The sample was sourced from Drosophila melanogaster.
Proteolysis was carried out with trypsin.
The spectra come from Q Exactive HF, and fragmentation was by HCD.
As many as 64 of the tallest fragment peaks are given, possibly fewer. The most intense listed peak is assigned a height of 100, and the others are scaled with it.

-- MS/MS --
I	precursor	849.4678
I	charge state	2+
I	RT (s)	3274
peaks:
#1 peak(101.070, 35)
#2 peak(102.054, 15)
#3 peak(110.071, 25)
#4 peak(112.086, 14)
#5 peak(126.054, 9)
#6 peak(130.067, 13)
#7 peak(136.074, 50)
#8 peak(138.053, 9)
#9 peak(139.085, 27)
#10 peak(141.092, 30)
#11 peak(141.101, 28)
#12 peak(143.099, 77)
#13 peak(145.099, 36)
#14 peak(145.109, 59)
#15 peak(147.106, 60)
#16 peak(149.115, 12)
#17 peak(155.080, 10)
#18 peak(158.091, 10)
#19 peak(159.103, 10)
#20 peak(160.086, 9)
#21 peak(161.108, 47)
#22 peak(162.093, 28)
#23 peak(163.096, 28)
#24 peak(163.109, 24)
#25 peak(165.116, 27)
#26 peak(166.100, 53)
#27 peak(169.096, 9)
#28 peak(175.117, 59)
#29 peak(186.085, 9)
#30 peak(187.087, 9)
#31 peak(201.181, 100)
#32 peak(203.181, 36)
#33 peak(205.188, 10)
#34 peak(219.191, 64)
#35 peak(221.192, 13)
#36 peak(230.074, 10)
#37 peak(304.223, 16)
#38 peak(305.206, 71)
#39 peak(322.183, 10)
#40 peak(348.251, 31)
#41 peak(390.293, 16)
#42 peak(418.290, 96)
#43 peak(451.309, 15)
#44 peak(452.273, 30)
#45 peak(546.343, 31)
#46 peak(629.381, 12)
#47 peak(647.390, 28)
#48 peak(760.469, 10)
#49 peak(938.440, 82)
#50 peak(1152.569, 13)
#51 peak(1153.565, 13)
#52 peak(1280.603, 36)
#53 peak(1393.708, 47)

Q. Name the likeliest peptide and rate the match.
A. [iTRAQ8plex]-IQTIPGYANNFR
Assignment confidence: 0.99

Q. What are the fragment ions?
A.
175.12 → y1
322.18 → y2
938.44 → y8
1152.57 → y10
1280.60 → y11
418.29 → b1
546.34 → b2
647.39 → b3
760.47 → b4
158.09 → y1-NH3
629.38 → b3-H2O
390.29 → a1
101.07 → imm Q
112.09 → imm R-NH3
136.07 → imm Y
1153.57 → y10 isotope

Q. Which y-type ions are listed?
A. y1, y2, y8, y10 and y11.

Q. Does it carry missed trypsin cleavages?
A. Missed cleavages: none.